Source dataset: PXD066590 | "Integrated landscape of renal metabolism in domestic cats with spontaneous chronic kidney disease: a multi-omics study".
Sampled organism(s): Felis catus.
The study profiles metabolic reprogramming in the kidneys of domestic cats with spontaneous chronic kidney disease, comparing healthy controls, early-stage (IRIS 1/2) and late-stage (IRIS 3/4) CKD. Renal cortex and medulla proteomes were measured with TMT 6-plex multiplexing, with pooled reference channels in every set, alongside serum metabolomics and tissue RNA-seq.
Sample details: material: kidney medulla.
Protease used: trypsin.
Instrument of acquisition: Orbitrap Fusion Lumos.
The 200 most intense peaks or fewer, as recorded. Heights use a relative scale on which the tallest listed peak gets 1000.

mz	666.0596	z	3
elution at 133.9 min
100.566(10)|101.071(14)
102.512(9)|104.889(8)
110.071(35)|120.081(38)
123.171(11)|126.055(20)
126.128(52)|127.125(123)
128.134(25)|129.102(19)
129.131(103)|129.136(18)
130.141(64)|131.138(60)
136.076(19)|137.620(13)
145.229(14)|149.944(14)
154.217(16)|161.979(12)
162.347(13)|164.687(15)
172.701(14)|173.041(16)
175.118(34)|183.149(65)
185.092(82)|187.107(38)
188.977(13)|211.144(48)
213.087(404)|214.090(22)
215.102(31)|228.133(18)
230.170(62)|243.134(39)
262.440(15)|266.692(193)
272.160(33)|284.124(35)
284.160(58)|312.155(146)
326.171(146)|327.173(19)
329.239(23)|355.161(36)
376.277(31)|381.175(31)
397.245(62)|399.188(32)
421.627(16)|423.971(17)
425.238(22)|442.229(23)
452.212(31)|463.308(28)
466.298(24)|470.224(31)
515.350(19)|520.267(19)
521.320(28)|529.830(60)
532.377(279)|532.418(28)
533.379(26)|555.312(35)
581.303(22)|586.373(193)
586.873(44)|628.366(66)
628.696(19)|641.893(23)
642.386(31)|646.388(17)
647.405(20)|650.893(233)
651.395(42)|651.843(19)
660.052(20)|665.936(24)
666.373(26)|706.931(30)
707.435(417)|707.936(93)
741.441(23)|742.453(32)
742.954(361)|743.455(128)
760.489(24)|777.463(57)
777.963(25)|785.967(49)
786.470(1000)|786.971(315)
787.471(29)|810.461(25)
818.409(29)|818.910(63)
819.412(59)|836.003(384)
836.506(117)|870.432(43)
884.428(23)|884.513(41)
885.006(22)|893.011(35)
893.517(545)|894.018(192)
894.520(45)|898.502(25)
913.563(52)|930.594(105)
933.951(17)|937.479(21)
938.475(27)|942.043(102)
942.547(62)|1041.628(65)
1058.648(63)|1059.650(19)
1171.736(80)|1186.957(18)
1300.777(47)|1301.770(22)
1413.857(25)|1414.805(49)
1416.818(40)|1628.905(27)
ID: LPDVSALELQGLIDK[TMT6plex]R 99%
Modified residues: a TMT 6/10/11-plex tag on K15; Matched intensity: 83%; Bonds covered: 14 of 15; Taxon: Felis catus; Order not fixed by the main ion series: G11-L12
Peak identities:
101.071 → immonium Q
126.128 → reporter
127.125 → reporter
128.134 → reporter
129.131 → reporter
129.136 → reporter
130.141 → reporter
131.138 → reporter
175.118 → y1+
183.149 → a2+
185.092 → int(PD-CO)
187.107 → int(VS)
211.144 → b2+
213.087 → int(PD)
214.090 → int(PD) isotope
215.102 → int(DV)
230.170 → whole tag
243.134 → int(LE)
266.692 → y2++
272.160 → int(SAL)
312.155 → int(PDV)
326.171 → b3+
327.173 → b3+ isotope
397.245 → a4+
399.188 → int(PDVS)
425.238 → b4+
470.224 → int(PDVSA)
515.350 → y2-NH3+
521.320 → y7-NH3++
529.830 → y7++
532.377 → y2+
533.379 → y2+ isotope
586.373 → y8++
586.873 → y8++ isotope
628.366 → y15+++
628.696 → y15+++ isotope
641.893 → y9-H2O++
642.386 → y9-NH3++
647.405 → y3+
650.893 → y9++
651.395 → y9++ isotope
660.052 → parent-H2O+++
707.435 → y10++
707.936 → y10++ isotope
742.954 → y11++
743.455 → y11++ isotope
760.489 → y4+
777.463 → y12-H2O++
777.963 → y12-H2O++ isotope
786.470 → y12++
786.971 → y12++ isotope
787.471 → y12++ 2nd isotope
836.003 → y13++
836.506 → y13++ isotope
884.513 → y14-H2O++
893.517 → y14++
894.018 → y14++ isotope
894.520 → y14++ 2nd isotope
913.563 → y6-NH3+
930.594 → y6+
942.043 → y15++
942.547 → y15++ isotope
1041.628 → y7-NH3+
1058.648 → y7+
1059.650 → y7+ isotope
1171.736 → y8+
1300.777 → y9+
1301.770 → y9+ isotope
1413.857 → y10+